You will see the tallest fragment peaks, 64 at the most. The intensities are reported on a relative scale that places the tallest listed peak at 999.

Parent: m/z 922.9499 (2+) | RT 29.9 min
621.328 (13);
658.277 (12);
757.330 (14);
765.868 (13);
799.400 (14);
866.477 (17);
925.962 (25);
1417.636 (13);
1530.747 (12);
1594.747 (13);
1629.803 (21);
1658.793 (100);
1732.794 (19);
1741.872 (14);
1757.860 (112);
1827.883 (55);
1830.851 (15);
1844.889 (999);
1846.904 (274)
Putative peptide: LHQEINGLSDISDEFK
ID confidence: about even, 60%
Competing matches: n/a
Measured neutral mass: 1843.885 Da
Peak identities:
b5: 621.328
y14: 1594.747

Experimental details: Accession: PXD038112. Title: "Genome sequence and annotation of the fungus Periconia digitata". The analysed material came from Periconia digitata. Sample details: strain: Y3 (CNCM I-4278); material: mycelium. The enzyme used for digestion was trypsin. Note that the instrument was timsTOF Pro.